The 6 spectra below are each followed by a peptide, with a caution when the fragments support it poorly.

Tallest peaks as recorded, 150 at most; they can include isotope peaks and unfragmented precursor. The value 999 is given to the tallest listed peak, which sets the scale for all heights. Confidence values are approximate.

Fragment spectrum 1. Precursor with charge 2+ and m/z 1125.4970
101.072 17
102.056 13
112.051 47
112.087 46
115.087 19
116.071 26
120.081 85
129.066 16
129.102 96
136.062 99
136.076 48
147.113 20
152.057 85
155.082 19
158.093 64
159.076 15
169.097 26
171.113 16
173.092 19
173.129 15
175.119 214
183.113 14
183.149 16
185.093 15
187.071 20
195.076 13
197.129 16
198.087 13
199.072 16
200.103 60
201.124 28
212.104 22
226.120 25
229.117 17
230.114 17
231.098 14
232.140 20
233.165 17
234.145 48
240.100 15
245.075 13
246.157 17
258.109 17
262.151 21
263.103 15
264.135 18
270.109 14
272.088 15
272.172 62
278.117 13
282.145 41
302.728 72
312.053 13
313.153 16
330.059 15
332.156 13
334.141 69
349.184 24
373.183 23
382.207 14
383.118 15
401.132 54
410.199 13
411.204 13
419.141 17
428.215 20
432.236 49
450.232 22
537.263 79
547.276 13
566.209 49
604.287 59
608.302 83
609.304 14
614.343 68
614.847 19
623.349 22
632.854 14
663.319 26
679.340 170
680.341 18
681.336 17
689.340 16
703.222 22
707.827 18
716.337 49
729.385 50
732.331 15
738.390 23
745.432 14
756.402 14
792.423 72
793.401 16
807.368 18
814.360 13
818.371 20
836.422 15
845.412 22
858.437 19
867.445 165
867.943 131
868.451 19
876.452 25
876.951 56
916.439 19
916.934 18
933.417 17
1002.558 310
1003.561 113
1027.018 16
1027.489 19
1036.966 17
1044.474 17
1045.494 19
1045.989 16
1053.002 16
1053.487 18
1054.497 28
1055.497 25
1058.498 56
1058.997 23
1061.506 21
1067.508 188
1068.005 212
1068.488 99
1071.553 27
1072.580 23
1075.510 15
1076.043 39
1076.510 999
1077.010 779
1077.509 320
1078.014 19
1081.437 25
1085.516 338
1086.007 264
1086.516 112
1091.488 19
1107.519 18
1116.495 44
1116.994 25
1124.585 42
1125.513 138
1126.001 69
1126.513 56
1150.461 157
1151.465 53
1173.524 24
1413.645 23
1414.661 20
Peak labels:
- 175.119: y_1 +R
- 262.151: y_2 +S
- 349.184: y_3 +S
- 450.232: y_4 +T
- 537.263: y_5 +S
- 608.302: y_6 +A
- 679.340: y_7 +A
- 792.423: y_8 +L
- 1002.558: y_10 +PL
- 916.439: y_16^2
- 419.141: b_4
- 566.209: b_5 +F
- 1081.437: b_9
- 158.093: y_1-NH3
- 332.156: y_3-NH3
- 614.343: y_12-H3PO4^2
- 729.385: y_14-H3PO4^2
- 867.445: y_16-H3PO4^2
- 199.072: b_2-H2O
- 401.132: b_4-H2O
- 1150.461: b_10-H3PO4
- 102.056: a_1
- 1076.510: precursor-H3PO4^2
- 1116.495: precursor-H2O^2
- 159.076: int. AS
- 212.104: int. AAS-H2O
- 230.114: int. AAS
- 231.098: int. ET
- 263.103: int. DF
- 112.087: imm R-NH3
- 120.081: imm F
- 609.304: y_6 M+1
- 614.847: y_12-H3PO4^2 M+1
- 680.341: y_7 M+1
- 867.943: y_16-H3PO4^2 M+1
- 868.451: y_16-H3PO4^2 M+2
- 916.934: y_16^2 M+1
- 1003.561: y_10 M+1
- 1077.010: precursor-H3PO4^2 M+1
- 1077.509: precursor-H3PO4^2 M+2
- 1078.014: precursor-H3PO4^2 M+3
- 1116.994: precursor-H2O^2 M+1
- 1151.465: b_10-H3PO4 M+1
Candidate: (ac)-SSSDFETERS(ph)PLLAASTSSR (very strong)
Mods: acetylation on the N-terminus and phosphorylation on S10
Chemical formula: C89H145N26O40P
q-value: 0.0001
Taxon: Neurospora crassa
Stretches of unproven order: S1-D4, E6-R9, P11-L12

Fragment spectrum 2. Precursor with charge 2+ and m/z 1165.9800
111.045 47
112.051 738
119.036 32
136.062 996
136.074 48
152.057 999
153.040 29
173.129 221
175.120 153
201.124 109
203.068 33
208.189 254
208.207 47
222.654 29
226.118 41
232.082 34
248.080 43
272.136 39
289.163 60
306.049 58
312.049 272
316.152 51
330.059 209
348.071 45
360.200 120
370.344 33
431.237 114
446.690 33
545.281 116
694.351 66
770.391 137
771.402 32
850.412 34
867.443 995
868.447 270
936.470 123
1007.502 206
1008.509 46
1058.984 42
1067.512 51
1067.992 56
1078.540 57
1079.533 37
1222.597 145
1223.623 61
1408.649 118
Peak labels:
- 175.120: y_1 +R
- 289.163: y_2 +N
- 360.200: y_3 +A
- 431.237: y_4 +A
- 545.281: y_5 +N
- 770.391: y_8 +PGA
- 867.443: y_9 +P
- 201.124: b_2 +TV
- 316.152: b_3 +D
- 272.136: y_2-NH3
- 850.412: y_9-NH3
- 936.470: y_10-H3PO4
- 1007.502: y_11-H3PO4
- 1078.540: y_12-H3PO4
- 1222.597: y_14-H3PO4
- 1408.649: y_16-H3PO4
- 173.129: a_2
- 203.068: int. DS
- 226.118: int. PGA
- 136.074: imm Y
- 868.447: y_9 M+1
- 1008.509: y_11-H3PO4 M+1
Candidate: TVDSDSGYGEGSAAS(ph)PPGANAANR (very strong)
Mods: phosphorylation on S15
Chemical formula: C90H140N29O42P
Taxon: Neurospora crassa
Stretches of unproven order: T1-V2, S4-S15, P17-A19

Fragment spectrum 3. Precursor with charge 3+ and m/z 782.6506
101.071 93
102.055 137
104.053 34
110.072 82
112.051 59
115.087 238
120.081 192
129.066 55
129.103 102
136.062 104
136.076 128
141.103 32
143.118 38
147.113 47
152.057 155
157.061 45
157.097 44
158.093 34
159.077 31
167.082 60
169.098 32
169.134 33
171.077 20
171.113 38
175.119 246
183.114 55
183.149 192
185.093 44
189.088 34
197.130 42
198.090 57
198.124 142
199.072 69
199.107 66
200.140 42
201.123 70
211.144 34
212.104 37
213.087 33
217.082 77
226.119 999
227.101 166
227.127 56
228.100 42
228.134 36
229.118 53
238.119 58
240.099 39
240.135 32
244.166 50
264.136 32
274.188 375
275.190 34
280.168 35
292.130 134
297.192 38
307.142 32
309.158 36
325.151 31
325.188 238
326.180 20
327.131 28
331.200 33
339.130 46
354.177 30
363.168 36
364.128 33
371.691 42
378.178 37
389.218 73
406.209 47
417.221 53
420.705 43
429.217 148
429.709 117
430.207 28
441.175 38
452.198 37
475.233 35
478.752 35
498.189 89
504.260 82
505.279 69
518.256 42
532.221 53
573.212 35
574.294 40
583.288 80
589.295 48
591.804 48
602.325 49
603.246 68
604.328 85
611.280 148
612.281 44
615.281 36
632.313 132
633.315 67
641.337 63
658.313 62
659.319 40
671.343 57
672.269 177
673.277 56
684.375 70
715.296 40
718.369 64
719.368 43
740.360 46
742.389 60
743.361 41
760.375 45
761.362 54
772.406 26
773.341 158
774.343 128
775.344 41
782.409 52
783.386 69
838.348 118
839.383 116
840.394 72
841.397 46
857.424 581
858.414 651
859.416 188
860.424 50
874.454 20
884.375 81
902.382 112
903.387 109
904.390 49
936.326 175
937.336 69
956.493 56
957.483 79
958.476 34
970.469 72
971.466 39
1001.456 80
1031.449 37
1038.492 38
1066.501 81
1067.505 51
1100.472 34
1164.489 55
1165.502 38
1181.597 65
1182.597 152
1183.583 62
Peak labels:
- 175.119: y_1 +R
- 274.188: y_2 +V
- 389.218: y_3 +D
- 518.256: y_4 +E
- 589.295: y_5 +A
- 217.082: b_2 +DT
- 441.175: b_4 +SH
- 498.189: b_5 +G
- 611.280: b_6 +I
- 452.198: b_8^2 +YE
- 1031.449: b_9 +Q
- 158.093: y_1-NH3
- 658.313: y_6-H3PO4
- 773.341: y_7-H3PO4
- 902.382: y_8-H3PO4
- 1001.456: y_9-H3PO4
- 199.072: b_2-H2O
- 1100.472: b_10-H2O
- 189.088: a_2
- 583.288: a_6
- 101.071: imm Q
- 102.055: imm E
- 110.072: imm H
- 136.076: imm Y
- 275.190: y_2 M+1
- 612.281: b_6 M+1
- 659.319: y_6-H3PO4 M+1
- 774.343: y_7-H3PO4 M+1
- 775.344: y_7-H3PO4 M+2
- 903.387: y_8-H3PO4 M+1
- 904.390: y_8-H3PO4 M+2
Candidate: DTSHGIYEQSEVEDS(ph)AEDVR (very strong)
Mods: phosphorylation on S15
Chemical formula: C92H141N26O44P
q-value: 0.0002
Taxon: Neurospora crassa
Stretches of unproven order: D1-T2, S3-H4, Y7-E8, S10-S15

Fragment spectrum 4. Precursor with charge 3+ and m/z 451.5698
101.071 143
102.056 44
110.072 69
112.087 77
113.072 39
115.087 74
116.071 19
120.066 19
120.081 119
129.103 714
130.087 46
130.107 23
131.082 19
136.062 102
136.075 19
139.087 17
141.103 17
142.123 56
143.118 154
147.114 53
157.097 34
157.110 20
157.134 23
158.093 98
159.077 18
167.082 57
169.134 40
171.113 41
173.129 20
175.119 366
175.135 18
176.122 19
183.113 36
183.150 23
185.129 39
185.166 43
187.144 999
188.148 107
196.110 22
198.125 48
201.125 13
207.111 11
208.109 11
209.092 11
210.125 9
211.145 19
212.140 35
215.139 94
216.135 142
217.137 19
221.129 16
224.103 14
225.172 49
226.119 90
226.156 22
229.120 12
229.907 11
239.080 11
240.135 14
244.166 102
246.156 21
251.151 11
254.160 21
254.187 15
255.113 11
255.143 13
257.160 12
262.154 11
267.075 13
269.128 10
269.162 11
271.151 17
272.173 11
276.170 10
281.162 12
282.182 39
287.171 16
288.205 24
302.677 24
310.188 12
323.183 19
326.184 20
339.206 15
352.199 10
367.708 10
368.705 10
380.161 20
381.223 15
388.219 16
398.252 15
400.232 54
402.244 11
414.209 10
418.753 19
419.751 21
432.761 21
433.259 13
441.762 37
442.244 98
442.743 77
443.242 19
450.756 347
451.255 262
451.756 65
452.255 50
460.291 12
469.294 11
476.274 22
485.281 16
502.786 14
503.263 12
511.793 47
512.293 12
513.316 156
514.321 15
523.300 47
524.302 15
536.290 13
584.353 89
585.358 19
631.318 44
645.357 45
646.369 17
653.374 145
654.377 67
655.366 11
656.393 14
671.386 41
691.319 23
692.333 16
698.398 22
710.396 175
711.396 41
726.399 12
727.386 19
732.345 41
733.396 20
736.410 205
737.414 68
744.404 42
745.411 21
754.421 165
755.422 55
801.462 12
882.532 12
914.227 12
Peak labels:
- 175.119: y_1 +R
- 288.205: y_2 +L
- 513.316: y_4 +PQ
- 257.160: y_4^2
- 584.353: y_5 +A
- 215.139: b_2 +TL
- 251.151: b_5^2 +ASK
- 157.110: y_1-H2O
- 158.093: y_1-NH3
- 398.252: y_3-H2O
- 653.374: y_6-H3PO4
- 754.421: y_7-H3PO4
- 441.762: y_8-H3PO4^2
- 485.281: y_9-H3PO4^2
- 187.144: a_2
- 269.162: int. ASK-H2O
- 287.171: int. ASK
- 339.206: int. PQL
- 388.219: int. ASKT
- 101.071: imm Q
- 112.087: imm R-NH3
- 176.122: y_1 M+1
- 188.148: a_2 M+1
- 514.321: y_4 M+1
- 585.358: y_5 M+1
- 654.377: y_6-H3PO4 M+1
- 755.422: y_7-H3PO4 M+1
Candidate: TLASKTS(ph)APQLR (moderate) or TLASKT(ph)SAPQLR (very weak)
Too few site-determining ions to place the modification firmly.
Taxon: Neurospora crassa

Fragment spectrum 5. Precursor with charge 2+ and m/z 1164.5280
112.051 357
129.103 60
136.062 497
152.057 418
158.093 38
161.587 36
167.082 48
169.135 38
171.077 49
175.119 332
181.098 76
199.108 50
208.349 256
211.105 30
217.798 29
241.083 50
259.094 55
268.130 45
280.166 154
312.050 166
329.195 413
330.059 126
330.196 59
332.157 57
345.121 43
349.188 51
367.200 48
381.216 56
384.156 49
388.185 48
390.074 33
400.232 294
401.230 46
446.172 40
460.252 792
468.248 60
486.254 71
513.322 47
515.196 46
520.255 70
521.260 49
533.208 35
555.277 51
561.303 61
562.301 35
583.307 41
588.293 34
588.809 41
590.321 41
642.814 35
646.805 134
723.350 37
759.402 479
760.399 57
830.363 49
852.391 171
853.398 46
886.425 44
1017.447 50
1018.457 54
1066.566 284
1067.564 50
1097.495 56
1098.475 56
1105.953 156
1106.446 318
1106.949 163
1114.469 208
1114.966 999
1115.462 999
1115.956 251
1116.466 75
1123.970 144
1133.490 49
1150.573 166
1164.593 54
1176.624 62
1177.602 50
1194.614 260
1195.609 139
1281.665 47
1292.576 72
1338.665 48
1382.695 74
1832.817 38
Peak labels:
- 175.119: y_1 +R
- 460.252: y_4 +PST
- 561.303: y_5 +T
- 759.402: y_7 +PT
- 1098.475: y_10 +ATS(ph)
- 1292.576: y_12 +PP
- 646.805: y_12^2
- 158.093: y_1-NH3
- 1194.614: y_12-H3PO4
- 1281.665: y_13-H3PO4
- 1382.695: y_14-H3PO4
- 171.077: b_2-H2O
- 446.172: b_5-H2O
- 533.208: b_6-H2O
- 830.363: b_9-H2O
- 1018.457: b_11-H2O
- 367.200: int. PPAT
- 486.254: int. PTVTS
- 583.307: int. PTVTSP
- 562.301: y_5 M+1
- 760.399: y_7 M+1
- 1195.609: y_12-H3PO4 M+1
Candidate: TSSGMSPTVTSPPATS(ph)PTTPSTR (moderate) or TSSGMSPTVTSPPAT(ph)SPTTPSTR (very weak)
Too few site-determining ions to place the modification firmly.
Taxon: Neurospora crassa

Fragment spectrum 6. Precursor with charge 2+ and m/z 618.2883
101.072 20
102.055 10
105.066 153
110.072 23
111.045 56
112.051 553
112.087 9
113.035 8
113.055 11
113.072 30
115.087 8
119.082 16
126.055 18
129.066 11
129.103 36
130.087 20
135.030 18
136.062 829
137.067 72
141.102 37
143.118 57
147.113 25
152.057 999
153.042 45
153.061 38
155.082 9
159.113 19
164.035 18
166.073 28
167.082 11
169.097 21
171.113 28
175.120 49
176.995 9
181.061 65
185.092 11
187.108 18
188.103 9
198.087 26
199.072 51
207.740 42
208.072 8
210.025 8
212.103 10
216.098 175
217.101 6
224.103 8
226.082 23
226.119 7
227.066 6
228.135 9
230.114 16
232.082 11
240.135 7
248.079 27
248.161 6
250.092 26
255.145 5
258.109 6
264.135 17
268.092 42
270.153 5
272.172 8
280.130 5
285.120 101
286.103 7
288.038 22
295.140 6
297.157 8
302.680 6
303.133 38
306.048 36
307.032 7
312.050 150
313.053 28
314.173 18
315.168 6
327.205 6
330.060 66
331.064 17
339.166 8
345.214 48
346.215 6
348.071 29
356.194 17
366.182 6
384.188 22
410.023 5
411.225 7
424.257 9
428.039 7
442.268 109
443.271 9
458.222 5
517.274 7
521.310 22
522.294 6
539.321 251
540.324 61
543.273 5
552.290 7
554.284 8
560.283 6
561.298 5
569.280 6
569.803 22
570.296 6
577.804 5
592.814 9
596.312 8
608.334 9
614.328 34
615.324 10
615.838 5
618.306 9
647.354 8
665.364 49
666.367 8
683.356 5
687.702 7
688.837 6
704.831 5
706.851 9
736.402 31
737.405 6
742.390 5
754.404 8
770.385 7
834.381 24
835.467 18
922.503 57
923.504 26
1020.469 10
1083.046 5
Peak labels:
- 147.113: y_1 +K
- 248.161: y_2 +T
- 345.214: y_3 +P
- 442.268: y_4 +P
- 539.321: y_5 +P
- 834.381: y_8 +AGS(ph)
- 1020.469: y_10 +SV
- 216.098: b_2 +SQ
- 303.133: b_3 +S
- 129.103: y_1-H2O
- 130.087: y_1-NH3
- 327.205: y_3-H2O
- 424.257: y_4-H2O
- 521.310: y_5-H2O
- 522.294: y_5-NH3
- 608.334: y_6-H3PO4
- 665.364: y_7-H3PO4
- 736.402: y_8-H3PO4
- 835.467: y_9-H3PO4
- 458.222: y_9-H2O^2
- 922.503: y_10-H3PO4
- 198.087: b_2-H2O
- 199.072: b_2-NH3
- 285.120: b_3-H2O
- 286.103: b_3-NH3
- 384.188: b_4-H2O
- 188.103: a_2
- 228.135: int. VAG
- 297.157: int. QSV-H2O
- 315.168: int. QSV
- 101.072: imm Q
- 217.101: b_2 M+1
- 346.215: y_3 M+1
- 443.271: y_4 M+1
- 540.324: y_5 M+1
- 666.367: y_7-H3PO4 M+1
- 737.405: y_8-H3PO4 M+1
- 923.504: y_10-H3PO4 M+1
Candidate: SQSVAGS(ph)PPPTK (very strong)
Mods: phosphorylation on S7
Chemical formula: C49H83N14O21P
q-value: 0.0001
Taxon: Neurospora crassa
Stretches of unproven order: S1-Q2, A5-S7

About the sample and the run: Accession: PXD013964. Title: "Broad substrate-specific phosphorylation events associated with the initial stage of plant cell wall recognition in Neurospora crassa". Material from Neurospora crassa was analysed. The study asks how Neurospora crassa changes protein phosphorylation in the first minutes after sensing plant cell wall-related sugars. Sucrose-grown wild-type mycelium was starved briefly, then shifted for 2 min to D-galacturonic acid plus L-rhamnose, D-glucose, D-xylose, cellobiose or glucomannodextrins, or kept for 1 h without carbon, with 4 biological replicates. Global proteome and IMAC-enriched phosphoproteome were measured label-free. Cleaved with trypsin. The data come from Q Exactive.